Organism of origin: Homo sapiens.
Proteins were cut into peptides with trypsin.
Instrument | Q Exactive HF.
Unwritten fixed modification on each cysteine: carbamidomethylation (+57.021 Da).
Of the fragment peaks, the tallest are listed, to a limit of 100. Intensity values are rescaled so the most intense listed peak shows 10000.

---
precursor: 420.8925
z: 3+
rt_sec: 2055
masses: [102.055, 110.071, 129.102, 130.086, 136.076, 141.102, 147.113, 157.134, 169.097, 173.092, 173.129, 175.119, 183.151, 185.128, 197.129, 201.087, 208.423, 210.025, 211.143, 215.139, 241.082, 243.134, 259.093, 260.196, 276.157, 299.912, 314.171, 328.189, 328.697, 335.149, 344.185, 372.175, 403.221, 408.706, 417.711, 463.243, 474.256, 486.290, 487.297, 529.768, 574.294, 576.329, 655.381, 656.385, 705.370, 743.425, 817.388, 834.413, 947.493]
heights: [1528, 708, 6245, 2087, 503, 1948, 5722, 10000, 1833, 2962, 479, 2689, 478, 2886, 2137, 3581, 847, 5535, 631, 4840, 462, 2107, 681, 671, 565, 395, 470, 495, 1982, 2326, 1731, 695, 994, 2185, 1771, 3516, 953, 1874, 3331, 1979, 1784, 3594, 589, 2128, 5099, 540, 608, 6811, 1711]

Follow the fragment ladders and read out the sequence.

The precursor ion (m/z 420.8925, charge 3+) has a neutral mass of 1259.656 Da.

The y series is read from the C-terminus and starts from water plus a proton (19.018):
y1 175.119: +156.101 = R
y2 335.149: +160.030 = C(+57.02)
y3 463.243: +128.094 = K
y4 576.329: +113.086 = L/I
y5 705.370: +129.041 = E
y6 834.413: +129.043 = E
y7 947.493: +113.080 = L/I
From the end of the y ladder to the whole peptide (MH+): 313.17 = a gap (residues unknown)

Take a proton (1.007) as the start and read the b series from the N-terminus:
b2 185.128: +184.121 = a gap (could be A + L/I, in either order)
b3 314.171: +129.043 = E

Combined: <gap 184.121>ELEELKCR. These steps give only the mass of each gap. Read L as L or I.

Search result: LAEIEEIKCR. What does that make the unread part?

184.121: LA, 184.121 by calculation
Its calculated mass is 1259.654 Da, and the precursor gives 1259.656.

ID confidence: 99%
Peaks accounted for: {"102.06": "E immonium", "157.13": "a2+", "173.09": "internal AE-CO", "175.12": "y1+", "185.13": "b2+", "201.09": "internal AE", "215.14": "internal EI-CO", "241.08": "internal EE-H2O", "243.13": "internal EI", "259.09": "internal EE", "314.17": "b3+", "335.15": "y2+", "344.19": "y5-H2O++", "372.18": "internal EIE", "408.71": "y6-H2O++", "417.71": "y6++", "463.24": "y3+", "474.26": "y7++", "529.77": "y8-H2O++", "574.29": "y9++", "576.33": "y4+", "705.37": "y5+", "817.39": "y6-NH3+", "834.41": "y6+", "947.49": "y7+"}